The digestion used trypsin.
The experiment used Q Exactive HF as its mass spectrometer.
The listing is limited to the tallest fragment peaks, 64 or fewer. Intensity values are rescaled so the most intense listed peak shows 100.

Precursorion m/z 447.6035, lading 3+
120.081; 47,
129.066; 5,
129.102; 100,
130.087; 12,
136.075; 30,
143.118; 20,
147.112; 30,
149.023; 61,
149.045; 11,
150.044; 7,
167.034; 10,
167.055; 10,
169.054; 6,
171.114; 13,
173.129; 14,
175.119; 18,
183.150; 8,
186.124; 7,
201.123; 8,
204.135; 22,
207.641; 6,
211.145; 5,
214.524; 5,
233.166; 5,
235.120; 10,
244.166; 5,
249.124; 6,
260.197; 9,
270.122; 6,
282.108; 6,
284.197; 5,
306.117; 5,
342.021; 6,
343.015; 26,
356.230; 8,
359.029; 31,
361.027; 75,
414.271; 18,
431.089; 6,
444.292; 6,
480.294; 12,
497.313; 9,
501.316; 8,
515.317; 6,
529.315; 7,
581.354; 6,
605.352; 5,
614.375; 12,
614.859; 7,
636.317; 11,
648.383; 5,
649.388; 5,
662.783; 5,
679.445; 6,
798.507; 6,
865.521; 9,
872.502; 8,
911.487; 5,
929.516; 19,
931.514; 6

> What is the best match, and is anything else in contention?
IGLKGPLM(ox)TPIGK, probability 99%

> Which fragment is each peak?
129.102 y1-H2O, 130.087 y1-NH3, 143.118 a2, 147.112 y1, 171.114 b2, 186.124 y2-H2O, 204.135 y2, 207.641 y4^2, 284.197 b3, 356.230 internal-GLKG, 414.271 y4, 497.313 y5-H2O, 515.317 y5, 529.315 y10^2, 605.352 y12-H2O^2, 679.445 b7, 865.521 y9-CH4SO, 872.502 y8, 911.487 y9-H2O, 929.516 y9

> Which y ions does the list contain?
y1, y2, y4, y5, y8, y9 and y10.

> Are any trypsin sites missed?
n = 1; after K4.